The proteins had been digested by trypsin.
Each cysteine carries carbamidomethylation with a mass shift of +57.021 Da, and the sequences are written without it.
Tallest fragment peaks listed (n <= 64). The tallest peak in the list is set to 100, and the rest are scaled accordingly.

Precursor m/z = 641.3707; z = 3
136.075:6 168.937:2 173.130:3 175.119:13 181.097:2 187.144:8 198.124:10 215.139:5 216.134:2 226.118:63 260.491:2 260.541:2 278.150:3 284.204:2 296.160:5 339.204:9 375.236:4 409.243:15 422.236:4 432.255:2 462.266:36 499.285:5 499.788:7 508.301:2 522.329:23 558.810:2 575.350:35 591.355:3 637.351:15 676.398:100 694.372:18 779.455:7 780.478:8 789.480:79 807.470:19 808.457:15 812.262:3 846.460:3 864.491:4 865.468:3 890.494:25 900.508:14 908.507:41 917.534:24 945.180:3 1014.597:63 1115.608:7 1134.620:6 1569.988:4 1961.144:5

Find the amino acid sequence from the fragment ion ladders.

Precursor neutral mass is 1921.090 Da (m/z 641.3707, charge state 3+).

From the C-terminus, the y series, with water plus one proton (19.018) as its origin:
y1 175.119: +156.101 = R
y3 375.236: +200.117 = a gap that fits L/I + S, or T + V (order open)
y4 462.266: +87.030 = S
y5 575.350: +113.084 = L/I
y6 676.398: +101.048 = T
y7 789.480: +113.082 = L/I
y8 917.534: +128.054 = Q
y9 1014.597: +97.063 = P
Difference between MH+ and the last y ion: 907.50 = an unresolved gap

b ladder, starting at 1.007 for a proton, read from the N-terminus:
b 296.160: +295.153 = an unresolved gap
b 409.243: +113.083 = L/I
b 522.329: +113.086 = L/I
b 637.351: +115.022 = D
b 694.372: +57.021 = G
b 807.470: +113.098 = L/I
b 908.507: +101.037 = T

These steps get as far as (295.153 Da)LLDGLTPQLTLS(200.117 Da)R, leaving the gaps open. L is written for L/I.

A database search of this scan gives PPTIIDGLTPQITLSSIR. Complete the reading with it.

PPT weighs 295.153, for the gap of 295.153.
SI weighs 200.116, for the gap of 200.117.
Peptide mass: 1921.088 Da (calculated).

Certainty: confident
Fragment assignments: {"175.119": "y1", "375.236": "y3", "462.266": "y4", "575.350": "y5", "676.398": "y6", "789.480": "y7", "917.534": "y8", "1014.597": "y9", "864.491": "y16^2+", "296.160": "b3", "409.243": "b4", "522.329": "b5", "637.351": "b6", "694.372": "b7", "807.470": "b8", "908.507": "b9", "900.508": "y8-NH3", "499.285": "y9-NH3^2+", "278.150": "b3-H2O", "890.494": "b9-H2O", "1115.608": "b11-H2O", "187.144": "internal TI-CO", "198.124": "internal PQ-CO", "215.139": "internal TI", "226.118": "internal PQ", "339.204": "internal PQI"}